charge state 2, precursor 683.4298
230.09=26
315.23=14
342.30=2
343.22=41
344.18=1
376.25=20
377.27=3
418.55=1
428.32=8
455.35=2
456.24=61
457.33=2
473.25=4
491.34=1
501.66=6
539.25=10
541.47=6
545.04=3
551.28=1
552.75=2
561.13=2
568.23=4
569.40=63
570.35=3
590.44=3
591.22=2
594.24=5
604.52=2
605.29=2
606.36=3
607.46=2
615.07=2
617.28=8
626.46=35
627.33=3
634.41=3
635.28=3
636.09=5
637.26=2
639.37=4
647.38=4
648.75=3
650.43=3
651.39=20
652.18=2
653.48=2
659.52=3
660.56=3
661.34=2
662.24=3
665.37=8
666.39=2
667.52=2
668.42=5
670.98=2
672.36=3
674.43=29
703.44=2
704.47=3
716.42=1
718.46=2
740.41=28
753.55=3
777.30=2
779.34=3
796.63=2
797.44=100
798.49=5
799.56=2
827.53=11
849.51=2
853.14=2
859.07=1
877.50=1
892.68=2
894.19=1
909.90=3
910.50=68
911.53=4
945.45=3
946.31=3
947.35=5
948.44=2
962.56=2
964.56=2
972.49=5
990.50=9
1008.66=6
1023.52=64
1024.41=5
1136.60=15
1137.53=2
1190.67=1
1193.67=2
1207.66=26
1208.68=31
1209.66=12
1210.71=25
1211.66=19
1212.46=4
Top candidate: [TMT6plex]-LLLGGGSYK[TMT6plex], probability 99%
Modifications: a TMT 6/10/11-plex tag on the N-terminus and a TMT 6/10/11-plex tag on K9
Calculated monoisotopic mass: 1364.8433 Da
Explained intensity: 64%
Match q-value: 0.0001
Protein: Zinc finger protein Gfi-1 (GFI1, Q99684)
Location: 248-256
Ion assignments:
ion	m/z
a1+	315.23
b1+	343.22
y1+	376.25
y1+ isotope	377.27
a2+	428.32
b2+	456.24
b2+ isotope	457.33
y2+	539.25
a3+	541.47
b3+	569.40
b3+ isotope	570.35
b4+	626.46
b4+ isotope	627.33
y4-H2O+ or b5-H2O+	665.37
precursor-H2O++	674.43
y5+	740.41
y6-H2O+	779.34
y6+	797.44
y6+ isotope	798.49
b7+	827.53
y7+	910.50
y7+ isotope	911.53
b8-H2O+	972.49
b8+	990.50
y8+	1023.52
y8+ isotope	1024.41

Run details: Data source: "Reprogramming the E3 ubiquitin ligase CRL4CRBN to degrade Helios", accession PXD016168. Source species: Homo sapiens. The sample: run type: fraction series; strain: Jurkat; material: cells; health: T-cell acute lymphoblastic leukemia cell line; time: 4 hours; tmt channels: vehicle (DMSO) x3, ALV1 1 µM, ALV2 1 µM; fraction: 6. Digested with trypsin. Fragmentation was carried out by CID, with Orbitrap Fusion Lumos as the instrument. Low-resolution MS/MS; allow 0.5 m/z on fragment masses.